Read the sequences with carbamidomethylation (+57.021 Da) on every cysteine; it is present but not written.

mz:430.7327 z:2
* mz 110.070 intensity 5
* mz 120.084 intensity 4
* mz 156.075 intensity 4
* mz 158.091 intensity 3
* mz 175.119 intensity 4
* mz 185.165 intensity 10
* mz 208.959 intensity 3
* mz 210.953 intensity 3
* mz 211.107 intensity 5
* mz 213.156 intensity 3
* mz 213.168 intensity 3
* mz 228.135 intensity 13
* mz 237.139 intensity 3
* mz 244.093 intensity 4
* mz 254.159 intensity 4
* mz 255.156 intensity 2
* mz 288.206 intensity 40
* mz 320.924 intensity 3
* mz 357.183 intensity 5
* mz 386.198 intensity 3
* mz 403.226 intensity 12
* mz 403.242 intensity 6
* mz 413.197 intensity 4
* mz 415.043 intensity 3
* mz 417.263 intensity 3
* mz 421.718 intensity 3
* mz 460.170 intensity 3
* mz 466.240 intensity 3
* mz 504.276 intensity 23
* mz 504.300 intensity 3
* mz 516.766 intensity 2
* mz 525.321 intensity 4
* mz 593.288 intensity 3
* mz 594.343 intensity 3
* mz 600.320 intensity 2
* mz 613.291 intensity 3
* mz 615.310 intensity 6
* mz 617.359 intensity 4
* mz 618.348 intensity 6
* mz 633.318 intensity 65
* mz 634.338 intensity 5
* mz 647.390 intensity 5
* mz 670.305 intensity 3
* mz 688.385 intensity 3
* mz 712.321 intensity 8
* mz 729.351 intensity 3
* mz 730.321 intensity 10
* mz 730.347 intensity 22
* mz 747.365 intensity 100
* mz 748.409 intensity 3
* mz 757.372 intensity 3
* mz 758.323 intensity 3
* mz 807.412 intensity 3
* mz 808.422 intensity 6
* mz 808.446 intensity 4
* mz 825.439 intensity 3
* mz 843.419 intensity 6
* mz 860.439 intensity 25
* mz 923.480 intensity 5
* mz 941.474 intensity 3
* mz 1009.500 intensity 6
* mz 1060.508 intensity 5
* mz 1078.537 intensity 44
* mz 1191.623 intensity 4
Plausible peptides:
- INETDLR (0.99)
Modifications: none | Calculated mass: 859.4399 Da | Mass error: +12.7 ppm | Backbone bonds with an ion: 6 of 6 | Species: Strongyloides stercoralis | Observed mass: 859.451 Da
Marked peaks: y1-NH3 (158.091) | y1 (175.119) | b2-NH3 (211.107) | b2 (228.135) | internal-NE (244.093) | y2 (288.206) | b3 (357.183) | y3-NH3 (386.198) | y3 (403.226) | p-H2O^2 (421.718) | internal-NETD (460.170) | y4 (504.276) | y5-H2O (615.310) | y5 (633.318) | y6-H2O (729.351) | y6-NH3 (730.347) | y6 (747.365)

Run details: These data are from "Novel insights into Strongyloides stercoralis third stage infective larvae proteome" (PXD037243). Taxonomy: Strongyloides stercoralis. Conditions of this sample: material: infective third-stage larvae (iL3); time: 3 days agar plate culture; extract: RapiGest SF in TEAB lysate, tryptic digest. Proteolysis was carried out with trypsin. The instrument in this experiment was TripleTOF 5600.